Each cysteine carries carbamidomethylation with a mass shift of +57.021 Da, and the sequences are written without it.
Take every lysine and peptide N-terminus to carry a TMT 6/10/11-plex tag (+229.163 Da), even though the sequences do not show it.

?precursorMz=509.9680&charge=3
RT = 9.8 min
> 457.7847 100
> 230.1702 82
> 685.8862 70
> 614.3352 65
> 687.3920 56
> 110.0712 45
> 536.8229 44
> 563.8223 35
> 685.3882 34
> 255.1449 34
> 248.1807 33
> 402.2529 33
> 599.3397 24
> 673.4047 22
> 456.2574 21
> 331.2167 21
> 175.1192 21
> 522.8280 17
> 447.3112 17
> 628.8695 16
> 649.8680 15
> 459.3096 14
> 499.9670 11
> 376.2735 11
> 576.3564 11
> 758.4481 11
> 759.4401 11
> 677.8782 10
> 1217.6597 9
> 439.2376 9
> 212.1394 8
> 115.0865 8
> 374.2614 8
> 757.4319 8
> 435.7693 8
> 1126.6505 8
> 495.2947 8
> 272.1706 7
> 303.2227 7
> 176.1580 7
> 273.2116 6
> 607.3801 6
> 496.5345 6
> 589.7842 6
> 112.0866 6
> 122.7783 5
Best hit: TAPDTKPSPR, probability 99%
Mods: only the fixed ones
Monoisotopic mass: 1526.8822 Da
Matched intensity: 55%
From protein: Tenascin-X (TNXB, P22105)
Taxon: Homo sapiens
Measured neutral mass: 1526.882 Da
Peak identities: 175.1192 y1 | 272.1706 y2 | 456.2574 y4 | 457.7847 y6++ | 1126.6505 y8 | 563.8223 y8++ | 599.3397 y9++ | 331.2167 b1 | 402.2529 b2 | 614.3352 b4 | 536.8229 b6++ | 628.8695 b8++ | 255.1449 y2-NH3 | 439.2376 y4-NH3 | 303.2227 a1 | 374.2614 a2 | 459.3096 internal TK | 112.0866 immonium R-NH3 | 230.1702 cleaved tag

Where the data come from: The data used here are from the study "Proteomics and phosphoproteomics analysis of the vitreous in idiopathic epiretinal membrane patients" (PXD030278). Organism(s): Homo sapiens. Sample conditions: material: vitreous humor. The peptides come from proteins digested with trypsin. The measurements used Orbitrap Exploris 480 as the mass spectrometer and HCD for fragmentation.